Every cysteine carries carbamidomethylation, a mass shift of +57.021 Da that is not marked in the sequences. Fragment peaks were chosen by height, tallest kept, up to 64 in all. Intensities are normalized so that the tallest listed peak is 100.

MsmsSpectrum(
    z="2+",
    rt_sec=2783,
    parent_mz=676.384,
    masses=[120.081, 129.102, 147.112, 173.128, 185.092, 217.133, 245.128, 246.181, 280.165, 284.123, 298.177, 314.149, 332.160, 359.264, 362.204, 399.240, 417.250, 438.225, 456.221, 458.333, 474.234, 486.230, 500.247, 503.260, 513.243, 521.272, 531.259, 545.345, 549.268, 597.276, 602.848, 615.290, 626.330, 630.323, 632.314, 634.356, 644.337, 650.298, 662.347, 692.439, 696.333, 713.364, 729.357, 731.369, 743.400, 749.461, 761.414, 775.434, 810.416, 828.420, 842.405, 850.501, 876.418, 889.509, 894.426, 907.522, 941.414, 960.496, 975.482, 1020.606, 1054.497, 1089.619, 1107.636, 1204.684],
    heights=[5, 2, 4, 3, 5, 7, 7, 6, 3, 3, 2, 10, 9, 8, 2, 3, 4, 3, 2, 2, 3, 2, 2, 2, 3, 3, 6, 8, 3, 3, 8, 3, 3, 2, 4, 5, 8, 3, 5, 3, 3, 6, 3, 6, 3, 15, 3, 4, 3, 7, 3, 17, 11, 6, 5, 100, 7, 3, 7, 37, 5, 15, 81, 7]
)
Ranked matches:
  FPSIGTGFSVIVK (99%)
Molecular formula: C65H102N14O17; Calculated monoisotopic mass: 1350.7547 Da; Intensity explained: 73%; Cleavages seen: 11 of 12; Protein match: Mitochondrial phosphate carrier protein (PPAR00522_LOCUS16904, A0A7S0V9K2); Measured neutral mass: 1350.753 Da
Peak assignments: y1 147.112, y2 246.181, y3 359.264, y4 458.333, y6 692.439, y7 749.461, y8 850.501, y9 907.522, y10 1020.606, y11 1107.636, y12 1204.684, y12++ 602.848, b2 245.128, b3 332.160, b9 894.426, y1-H2O 129.102, y9-H2O 889.509, y11-H2O 1089.619, b3-H2O 314.149, b9-H2O 876.418, b10-H2O 975.482, a2 217.133, int(PS) 185.092, int(PSI-H2O) 280.165, int(PSI) 298.177, immonium F 120.081
Probably mixed in: VVYLLGSDDFKDEEIPADAFVIYQGHHGDK, charge 5, m/z 676.33; its peaks: b3 362.204, y4 456.221, y6 650.298, y8 941.414, y9 1054.497

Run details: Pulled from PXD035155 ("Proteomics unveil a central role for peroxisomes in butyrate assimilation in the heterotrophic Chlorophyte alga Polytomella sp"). Biological source: Polytomella sp. SAG 198.80. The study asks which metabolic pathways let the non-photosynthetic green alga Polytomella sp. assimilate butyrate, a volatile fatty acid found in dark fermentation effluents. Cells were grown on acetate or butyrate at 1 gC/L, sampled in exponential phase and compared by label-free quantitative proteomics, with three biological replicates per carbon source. Recorded for this sample: strain: SAG 198.80; material: cells; medium: HBP medium with butyrate (1 gC/L); time: exponential growth phase. The digesting enzyme was trypsin. The instrument was Q Exactive HF.